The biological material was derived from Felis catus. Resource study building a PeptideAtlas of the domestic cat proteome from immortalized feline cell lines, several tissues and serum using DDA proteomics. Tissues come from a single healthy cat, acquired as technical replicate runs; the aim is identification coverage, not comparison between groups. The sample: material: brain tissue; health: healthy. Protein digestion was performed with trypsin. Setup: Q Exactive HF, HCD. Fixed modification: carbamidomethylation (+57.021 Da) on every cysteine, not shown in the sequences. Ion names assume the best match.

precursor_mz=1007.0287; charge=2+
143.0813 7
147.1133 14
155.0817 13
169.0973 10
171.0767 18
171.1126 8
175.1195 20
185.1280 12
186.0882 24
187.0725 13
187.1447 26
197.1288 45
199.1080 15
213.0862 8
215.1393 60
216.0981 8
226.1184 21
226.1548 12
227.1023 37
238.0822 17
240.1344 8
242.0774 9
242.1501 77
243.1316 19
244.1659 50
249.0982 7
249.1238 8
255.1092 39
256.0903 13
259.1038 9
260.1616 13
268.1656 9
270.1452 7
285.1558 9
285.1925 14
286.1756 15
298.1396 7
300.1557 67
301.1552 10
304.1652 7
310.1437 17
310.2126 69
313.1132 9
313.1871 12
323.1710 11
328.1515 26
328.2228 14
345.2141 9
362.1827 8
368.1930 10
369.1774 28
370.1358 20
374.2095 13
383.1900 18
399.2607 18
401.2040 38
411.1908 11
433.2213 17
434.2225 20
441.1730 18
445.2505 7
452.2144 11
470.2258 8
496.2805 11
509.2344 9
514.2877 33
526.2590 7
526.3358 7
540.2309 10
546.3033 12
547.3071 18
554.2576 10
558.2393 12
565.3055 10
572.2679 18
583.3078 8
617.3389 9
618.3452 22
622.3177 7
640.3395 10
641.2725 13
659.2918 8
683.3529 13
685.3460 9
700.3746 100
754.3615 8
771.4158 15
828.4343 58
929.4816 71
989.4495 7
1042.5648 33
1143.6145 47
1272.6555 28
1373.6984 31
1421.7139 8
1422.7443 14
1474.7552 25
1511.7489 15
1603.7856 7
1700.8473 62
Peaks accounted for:
| m/z | ion |
|---|---|
| 700.3746 | y7 |
| 242.1501 | b3 |
| 929.4816 | y10 |
| 1700.8473 | y17 |
| 828.4343 | y9 |
| 1143.6145 | y12 |
| 1042.5648 | y11 |
| 1373.6984 | y14 |
| 1272.6555 | y13 |
| 328.1515 | int PET |
| 1474.7552 | y15 |
| 226.1184 | int GAP |
| 175.1195 | y1 |
| 771.4158 | y8 |
| 285.1925 | a4 |
| 683.3529 | y7-NH3 |
| 313.1871 | b4 |
| 558.2393 | int PETTE |
| 546.3033 | y5 |
| 659.2918 | int PETTET |
| 298.1396 | int APE |
| 445.2505 | y4 |
| 526.2590 | int PGTAQA |
| 622.3177 | b7-H2O |
| 1603.7856 | y16 |
Best candidate: AGLAPETTETLTGAPGTAQAR
ID confidence: firm, 99%
Mods: none
Chemical formula: C84H141N25O32
Cleavages seen: 15 of 20
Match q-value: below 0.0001
Source protein: Proline rich transmembrane protein 2 (PRRT2, A0ABI7ZEH9)
Protein positions: 92-112
Taxon: Felis catus
Order not shown by the fragments: A1-L3, P15-G16, A18-A20